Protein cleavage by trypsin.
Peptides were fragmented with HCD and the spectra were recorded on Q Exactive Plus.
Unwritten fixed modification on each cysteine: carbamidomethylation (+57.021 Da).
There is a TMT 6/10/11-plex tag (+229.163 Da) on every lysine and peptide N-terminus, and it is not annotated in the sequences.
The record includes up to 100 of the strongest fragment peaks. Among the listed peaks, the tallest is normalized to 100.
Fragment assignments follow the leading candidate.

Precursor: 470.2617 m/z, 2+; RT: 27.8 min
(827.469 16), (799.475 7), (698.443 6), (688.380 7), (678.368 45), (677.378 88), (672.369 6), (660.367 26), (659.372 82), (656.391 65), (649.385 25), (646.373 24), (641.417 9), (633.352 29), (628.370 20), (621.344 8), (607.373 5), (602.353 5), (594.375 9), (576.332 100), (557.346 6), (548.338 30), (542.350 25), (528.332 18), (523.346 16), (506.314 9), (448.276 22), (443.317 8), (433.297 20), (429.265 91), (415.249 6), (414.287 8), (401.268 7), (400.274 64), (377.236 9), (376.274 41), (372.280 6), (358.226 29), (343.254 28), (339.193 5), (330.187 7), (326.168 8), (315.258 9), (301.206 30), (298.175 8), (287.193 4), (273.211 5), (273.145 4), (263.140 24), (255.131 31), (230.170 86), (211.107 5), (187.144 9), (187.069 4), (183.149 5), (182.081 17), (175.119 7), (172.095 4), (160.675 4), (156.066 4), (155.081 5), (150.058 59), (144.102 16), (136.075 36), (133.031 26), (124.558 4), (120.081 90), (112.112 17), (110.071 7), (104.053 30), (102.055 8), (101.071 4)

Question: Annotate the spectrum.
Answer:
imm. M	104.053
imm. F	120.081
y1	150.058
intact tag	230.170
y2	263.140
a1	273.211
b1	301.206
b2	358.226
a3	401.268
b3	429.265
a4	548.338
b4	576.332
a5	649.385
b5-H2O	659.372
b5	677.378

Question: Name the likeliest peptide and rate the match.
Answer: AGAFTIM
Estimated confidence: 0.98